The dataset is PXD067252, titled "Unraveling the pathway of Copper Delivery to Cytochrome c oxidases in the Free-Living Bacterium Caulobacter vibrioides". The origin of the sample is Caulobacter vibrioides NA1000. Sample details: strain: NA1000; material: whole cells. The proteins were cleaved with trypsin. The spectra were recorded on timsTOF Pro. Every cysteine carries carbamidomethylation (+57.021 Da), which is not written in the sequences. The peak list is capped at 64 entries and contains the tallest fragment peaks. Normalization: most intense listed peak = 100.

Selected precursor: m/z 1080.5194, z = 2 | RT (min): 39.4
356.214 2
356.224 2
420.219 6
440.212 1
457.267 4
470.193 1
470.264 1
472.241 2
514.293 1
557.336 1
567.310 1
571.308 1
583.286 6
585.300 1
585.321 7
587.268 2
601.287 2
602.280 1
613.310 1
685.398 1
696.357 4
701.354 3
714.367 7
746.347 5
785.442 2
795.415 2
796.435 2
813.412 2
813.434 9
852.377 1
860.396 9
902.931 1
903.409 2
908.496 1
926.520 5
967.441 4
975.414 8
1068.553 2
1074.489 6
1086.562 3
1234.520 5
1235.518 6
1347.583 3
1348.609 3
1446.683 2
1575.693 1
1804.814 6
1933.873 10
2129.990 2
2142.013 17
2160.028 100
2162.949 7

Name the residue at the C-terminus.
Arginine, written R.

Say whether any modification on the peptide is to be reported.
No, none.

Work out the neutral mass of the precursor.
2159.024 Da, obtained as 2 × (m/z − 1.00728).

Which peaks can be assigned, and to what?
| m/z | ion |
|---|---|
| 420.219 | y4+ |
| 583.286 | y5+ +Y |
| 746.347 | y6+ +Y |
| 860.396 | y7+ +N |
| 975.414 | y8+ +D |
| 1074.489 | y9+ +V |
| 1234.520 | y10+ +C |
| 1347.583 | y11+ +L |
| 1446.683 | y12+ +V |
| 1575.693 | y13+ +E |
| 852.377 | y15++ +GA |
| 1804.814 | y16+ +T |
| 1933.873 | y17+ +E |
| 967.441 | y17++ |
| 356.214 | b3+ +LLE |
| 457.267 | b4+ +T |
| 514.293 | b5+ +G |
| 585.321 | b6+ +A |
| 714.367 | b7+ +E |
| 813.434 | b8+ +V |
| 926.520 | b9+ +L |
| 1086.562 | b10+ +C |
| 567.310 | b6-H2O+ |
| 696.357 | b7-H2O+ |
| 795.415 | b8-H2O+ |
| 908.496 | b9-H2O+ |
| 1068.553 | b10-H2O+ |
| 785.442 | a8+ |
| 2160.028 | prec+ |
| 1235.518 | y10+ isotope |

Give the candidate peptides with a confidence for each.
- LLETGAEVLCVDNYYTGSR [99%]

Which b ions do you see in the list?
b3, b4, b5, b6, b7, b8, b9 and b10.

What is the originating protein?
dTDP-glucose 4,6-dehydratase (CCNA_01204, A0A0H3C7D3), residues 23 to 41.